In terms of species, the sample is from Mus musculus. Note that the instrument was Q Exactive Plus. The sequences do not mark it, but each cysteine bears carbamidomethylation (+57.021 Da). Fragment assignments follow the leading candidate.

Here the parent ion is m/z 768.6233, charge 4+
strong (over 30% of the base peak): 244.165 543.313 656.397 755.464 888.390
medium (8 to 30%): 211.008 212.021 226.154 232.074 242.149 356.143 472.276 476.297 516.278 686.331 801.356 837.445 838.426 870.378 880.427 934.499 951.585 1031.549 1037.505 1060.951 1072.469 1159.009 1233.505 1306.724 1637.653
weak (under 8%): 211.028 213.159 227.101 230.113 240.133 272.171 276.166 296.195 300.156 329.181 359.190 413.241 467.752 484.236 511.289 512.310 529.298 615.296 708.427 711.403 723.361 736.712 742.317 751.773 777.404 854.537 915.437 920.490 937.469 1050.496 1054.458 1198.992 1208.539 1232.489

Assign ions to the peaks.
244.17 is y2 +PK; 359.19 is y3 +D; 472.28 is y4 +L; 543.31 is y5 +A; 656.40 is y6 +L; 755.46 is y7 +V; 854.54 is y8 +V; 951.59 is y9 +P; 476.30 is y9++; 1306.72 is y12 +PEE; 920.49 is y16++; 615.30 is b5; 686.33 is b6 +A; 801.36 is b7 +D; 888.39 is b8 +S; 1072.47 is b10 +PS; 1232.49 is b11 +C; 1637.65 is b14 +FEE; 1060.95 is b18++; 1159.01 is b20++ +PV; 1208.54 is b21++ +V; 226.15 is y2-H2O; 870.38 is b8-H2O; 1054.46 is b10-H2O; 213.16 is int. VL; 227.10 is int. PE; 296.20 is int. PVV; 300.16 is int. ALD; 356.14 is int. PEE; 413.24 is int. LALD; 484.24 is int. EEKP

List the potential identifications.
KLEEDADSPSCFEEKPEEPVVLALDPK
Probability: 0.99

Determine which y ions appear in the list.
y2, y3, y4, y5, y6, y7, y8, y9, y12 and y16.